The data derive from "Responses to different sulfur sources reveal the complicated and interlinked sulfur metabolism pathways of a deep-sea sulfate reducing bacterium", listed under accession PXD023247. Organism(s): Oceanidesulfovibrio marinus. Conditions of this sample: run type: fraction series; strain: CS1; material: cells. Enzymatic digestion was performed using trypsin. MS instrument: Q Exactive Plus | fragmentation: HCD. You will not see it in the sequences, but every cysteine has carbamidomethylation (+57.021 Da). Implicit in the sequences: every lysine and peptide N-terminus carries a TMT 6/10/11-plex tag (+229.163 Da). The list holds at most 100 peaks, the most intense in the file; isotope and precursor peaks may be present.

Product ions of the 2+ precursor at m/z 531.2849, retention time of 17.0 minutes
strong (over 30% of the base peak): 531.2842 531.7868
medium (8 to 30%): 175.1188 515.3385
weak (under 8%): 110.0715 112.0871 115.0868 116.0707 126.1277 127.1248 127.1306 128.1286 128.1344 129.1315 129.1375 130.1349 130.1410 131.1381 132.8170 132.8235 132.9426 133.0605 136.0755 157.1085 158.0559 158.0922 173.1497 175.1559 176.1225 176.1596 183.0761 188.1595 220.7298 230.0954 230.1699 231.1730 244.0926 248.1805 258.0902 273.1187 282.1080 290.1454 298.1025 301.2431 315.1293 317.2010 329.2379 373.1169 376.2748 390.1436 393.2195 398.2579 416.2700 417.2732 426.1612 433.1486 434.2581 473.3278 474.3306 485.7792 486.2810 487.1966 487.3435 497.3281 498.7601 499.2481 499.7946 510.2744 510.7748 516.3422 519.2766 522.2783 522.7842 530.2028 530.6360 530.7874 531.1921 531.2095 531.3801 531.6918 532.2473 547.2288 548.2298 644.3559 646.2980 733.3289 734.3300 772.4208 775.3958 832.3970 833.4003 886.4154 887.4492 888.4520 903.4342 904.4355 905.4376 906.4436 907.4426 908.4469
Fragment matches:
- R-NH3 immonium, 112.0871
- tag reporter, 126.1277
- tag reporter, 127.1248
- tag reporter, 127.1306
- tag reporter, 128.1286
- tag reporter, 128.1344
- tag reporter, 129.1315
- tag reporter, 129.1375
- tag reporter, 130.1349
- tag reporter, 130.1410
- tag reporter, 131.1381
- y1-H2O, 157.1085
- y1-NH3, 158.0922
- y1, 175.1188
- y1 isotope, 176.1225
- internal PC-CO, 230.0954
- intact tag, 230.1699
- intact tag isotope, 231.1730
- internal PC, 258.0902
- y2-NH3, 273.1187
- y2, 290.1454
- a1, 301.2431
- b1, 329.2379
- internal PCD, 373.1169
- b2-H2O, 398.2579
- b2, 416.2700
- b2 isotope, 417.2732
- y3-NH3, 433.1486
- a3, 487.3435
- b3-H2O, 497.3281
- b3, 515.3385
- b3 isotope, 516.3422
- parent-H2O 2+, 522.2783
- parent-H2O 2+ isotope, 522.7842
- parent 2+, 531.2842
- parent 2+ isotope, 531.7868
- y4, 547.2288
- y4 isotope, 548.2298
- y5, 646.2980
- y6, 733.3289
- y6 isotope, 734.3300
- b5, 772.4208
- b6, 887.4492
- b6 isotope, 888.4520
Peptide call: VSVPCDR (very high)
Theoretical neutral mass: 1060.5538 Da | Mass error: +1.3 ppm | Bond coverage: 5 of 6 | Organism: Oceanidesulfovibrio marinus | Order taken from the database: P4-C5